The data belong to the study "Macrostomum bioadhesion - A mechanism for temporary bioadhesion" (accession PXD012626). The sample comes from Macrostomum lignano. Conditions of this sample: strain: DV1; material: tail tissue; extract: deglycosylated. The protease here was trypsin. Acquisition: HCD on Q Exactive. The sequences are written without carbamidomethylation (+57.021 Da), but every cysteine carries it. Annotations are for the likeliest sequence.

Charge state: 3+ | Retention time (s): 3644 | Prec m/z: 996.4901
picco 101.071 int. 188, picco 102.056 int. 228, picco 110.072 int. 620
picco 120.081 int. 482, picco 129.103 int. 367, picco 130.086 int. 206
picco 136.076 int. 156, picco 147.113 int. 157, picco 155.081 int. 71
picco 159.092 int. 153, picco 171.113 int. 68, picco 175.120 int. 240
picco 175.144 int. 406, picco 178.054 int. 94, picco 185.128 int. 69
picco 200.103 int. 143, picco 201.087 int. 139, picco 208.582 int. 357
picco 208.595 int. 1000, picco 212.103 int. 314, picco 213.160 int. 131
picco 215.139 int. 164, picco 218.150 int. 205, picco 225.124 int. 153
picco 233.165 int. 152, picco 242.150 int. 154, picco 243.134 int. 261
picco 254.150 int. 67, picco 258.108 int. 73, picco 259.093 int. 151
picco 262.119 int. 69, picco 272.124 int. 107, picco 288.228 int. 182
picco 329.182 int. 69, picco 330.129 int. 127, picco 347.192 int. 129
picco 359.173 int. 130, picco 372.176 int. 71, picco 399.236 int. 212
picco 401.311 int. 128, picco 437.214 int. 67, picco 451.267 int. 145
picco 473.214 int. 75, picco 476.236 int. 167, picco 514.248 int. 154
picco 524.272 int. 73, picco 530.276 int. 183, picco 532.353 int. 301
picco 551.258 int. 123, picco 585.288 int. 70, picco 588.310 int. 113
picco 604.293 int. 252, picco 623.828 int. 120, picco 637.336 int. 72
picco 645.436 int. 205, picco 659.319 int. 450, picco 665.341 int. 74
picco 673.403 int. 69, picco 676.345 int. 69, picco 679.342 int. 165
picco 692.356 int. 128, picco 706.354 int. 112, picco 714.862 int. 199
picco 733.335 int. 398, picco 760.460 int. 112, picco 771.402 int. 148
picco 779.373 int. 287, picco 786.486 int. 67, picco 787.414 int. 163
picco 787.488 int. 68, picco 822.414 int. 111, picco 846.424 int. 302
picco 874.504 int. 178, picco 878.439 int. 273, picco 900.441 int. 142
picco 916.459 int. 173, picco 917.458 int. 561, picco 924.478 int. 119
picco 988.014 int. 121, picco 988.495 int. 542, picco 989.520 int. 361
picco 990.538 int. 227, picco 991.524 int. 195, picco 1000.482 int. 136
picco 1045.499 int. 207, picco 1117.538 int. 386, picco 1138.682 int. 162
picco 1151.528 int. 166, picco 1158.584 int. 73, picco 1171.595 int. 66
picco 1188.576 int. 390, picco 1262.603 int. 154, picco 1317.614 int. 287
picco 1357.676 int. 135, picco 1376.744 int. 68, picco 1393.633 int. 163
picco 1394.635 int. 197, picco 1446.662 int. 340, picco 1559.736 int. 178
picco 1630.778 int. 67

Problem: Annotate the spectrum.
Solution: 917.458 -> y8+ | 988.495 -> y9+ | 659.319 -> b5+ | 733.335 -> y6+ | 1188.576 -> y11+ | 1117.538 -> y10+ | 129.103 -> y1-H2O+ | 1446.662 -> y13+ | 846.424 -> y7+ | 1317.614 -> y12+ | 604.293 -> y5+ | 102.056 -> immonium E | 399.236 -> b3+ | 1045.499 -> b8+ | 130.086 -> y1-NH3+ | 218.150 -> y2+ | 714.862 -> b12++ | 101.071 -> immonium Q | 530.276 -> b4+ | 1559.736 -> y14+ | 916.459 -> b7+ | 476.236 -> y4+ | 679.342 -> b11++ | 787.414 -> b6+ | 147.113 -> y1+ | 514.248 -> b8-H2O++ | 771.402 -> b13++ | 900.441 -> b15++ | 1000.482 -> b17++ | 1357.676 -> b11+ | 347.192 -> y3+ | 330.129 -> internal-EEA | 706.354 -> b12-NH3++ | 272.124 -> internal-AEA | 1158.584 -> b9+ | 372.176 -> internal-EEL | 329.182 -> y3-H2O+ | 1630.778 -> y15+

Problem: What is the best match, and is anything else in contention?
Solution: RLEMEKEELQAALEEAEAALEQEEAK
Assignment confidence: secure
Close rivals: none in contention

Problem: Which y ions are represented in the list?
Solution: y1, y2, y3, y4, y5, y6, y7, y8, y9, y10, y11, y12, y13, y14 and y15.

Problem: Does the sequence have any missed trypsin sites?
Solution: No cut occurred after R1 and K6, so the count is 2.

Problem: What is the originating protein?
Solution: Paramyosin (A0A1I8H0I2), residues 1579 to 1604 (not unique: other genes encoding it, 9).